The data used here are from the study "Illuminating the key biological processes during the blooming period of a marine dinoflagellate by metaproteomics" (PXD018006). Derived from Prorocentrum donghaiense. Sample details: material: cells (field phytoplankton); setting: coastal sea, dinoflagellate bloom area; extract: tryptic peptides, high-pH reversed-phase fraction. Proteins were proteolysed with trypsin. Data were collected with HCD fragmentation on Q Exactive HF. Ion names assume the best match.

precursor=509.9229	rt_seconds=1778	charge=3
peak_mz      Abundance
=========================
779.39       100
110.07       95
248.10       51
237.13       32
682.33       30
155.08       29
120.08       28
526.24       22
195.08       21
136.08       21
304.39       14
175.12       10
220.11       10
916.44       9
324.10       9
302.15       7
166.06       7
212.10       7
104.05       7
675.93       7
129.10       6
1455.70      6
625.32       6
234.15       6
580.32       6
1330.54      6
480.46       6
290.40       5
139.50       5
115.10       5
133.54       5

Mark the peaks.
[(104.05, "immonium M"), (110.07, "immonium H"), (136.08, "immonium Y"), (155.08, "int. PG"), (175.12, "y1"), (195.08, "b2-NH3"), (212.10, "b2"), (237.13, "int. VH"), (302.15, "int. GMI"), (526.24, "y4"), (625.32, "y5"), (682.33, "y6"), (779.39, "y7"), (916.44, "y8")]

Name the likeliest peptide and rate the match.
NPGMIVHPGVMYGR - near certain

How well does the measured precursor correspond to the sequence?
Against the calculated m/z of 509.9235, the error is -1.1 ppm.

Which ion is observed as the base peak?
The peak at m/z 779.39 belongs to y7, i.e. the last 7 residues (PGVMYGR), charge 1+.